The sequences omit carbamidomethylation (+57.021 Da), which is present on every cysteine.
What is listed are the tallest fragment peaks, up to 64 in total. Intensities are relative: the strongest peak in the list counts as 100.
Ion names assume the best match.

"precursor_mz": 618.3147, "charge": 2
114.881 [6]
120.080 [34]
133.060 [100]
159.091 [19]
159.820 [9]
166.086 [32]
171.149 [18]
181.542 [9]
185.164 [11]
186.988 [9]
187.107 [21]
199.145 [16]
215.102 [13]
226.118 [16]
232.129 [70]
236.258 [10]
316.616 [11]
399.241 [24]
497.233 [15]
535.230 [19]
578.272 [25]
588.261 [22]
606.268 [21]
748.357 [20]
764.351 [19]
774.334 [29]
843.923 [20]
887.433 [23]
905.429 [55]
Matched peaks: 120.080: immonium F, 133.060: y(1), 159.091: immonium W, 171.149: internal VV-CO, 199.145: internal VV, 215.102: y(2)-NH3, 232.129: y(2), 399.241: internal WLV, 535.230: b(5), 578.272: a(6), 588.261: b(6)-H2O, 606.268: b(6), 774.334: b(7)-H2O, 905.429: b(8)
Match: FGSGWAWLVVN
Confidence: 0.99
Modifications: none | Chemical formula: C61H82N14O14 | Theoretical neutral mass: 1234.6135 Da | Mass error: +1.1 ppm | Bonds covered: 5 of 10 | Precursor neutral mass: 1234.615 Da | Specificity: one end was not made by the enzyme | Stretches of unproven order: F1-W5, W7-L8

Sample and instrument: The sample analysed here came from Staphylococcus aureus. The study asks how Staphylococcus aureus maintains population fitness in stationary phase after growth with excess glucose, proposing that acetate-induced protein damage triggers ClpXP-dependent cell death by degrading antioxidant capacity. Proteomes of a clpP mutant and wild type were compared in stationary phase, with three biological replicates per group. The proteins underwent trypsin digestion. The measurements were made on Orbitrap Fusion Lumos.